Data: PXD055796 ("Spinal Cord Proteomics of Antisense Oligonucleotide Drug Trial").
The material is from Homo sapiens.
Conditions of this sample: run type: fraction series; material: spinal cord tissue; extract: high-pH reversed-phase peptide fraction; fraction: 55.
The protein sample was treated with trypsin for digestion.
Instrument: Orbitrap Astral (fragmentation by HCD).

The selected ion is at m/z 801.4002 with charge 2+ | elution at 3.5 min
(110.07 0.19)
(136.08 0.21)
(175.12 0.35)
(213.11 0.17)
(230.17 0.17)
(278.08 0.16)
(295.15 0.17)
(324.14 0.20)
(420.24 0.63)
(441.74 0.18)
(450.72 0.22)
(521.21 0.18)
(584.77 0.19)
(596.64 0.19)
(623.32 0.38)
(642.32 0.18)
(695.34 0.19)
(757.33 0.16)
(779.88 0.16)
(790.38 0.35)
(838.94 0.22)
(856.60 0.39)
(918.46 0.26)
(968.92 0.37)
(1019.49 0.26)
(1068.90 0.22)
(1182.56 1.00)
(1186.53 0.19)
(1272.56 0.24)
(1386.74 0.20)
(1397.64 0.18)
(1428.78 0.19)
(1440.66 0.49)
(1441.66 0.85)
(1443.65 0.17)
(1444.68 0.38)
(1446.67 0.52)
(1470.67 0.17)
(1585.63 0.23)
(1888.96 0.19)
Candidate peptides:
1. [TMTpro]-DYTQMNELQR (confident, 99%)
Calculated monoisotopic mass: 1600.7840 Da | Precursor mass error: +1.2 ppm | Intensity explained: 32% | Bond coverage: 6 of 9 | Protein match: Glutathione peroxidase 1 (GPX1, P07203) | Organism: Homo sapiens
Fragment assignments: Y immonium = 136.08 | y1+ = 175.12 | b1+ = 420.24 | y7-H2O++ = 450.72 | y5-NH3+ = 642.32 | y6+ = 790.38 | y7+ = 918.46 | y8+ = 1019.49 | y9+ = 1182.56 | b7+ = 1186.53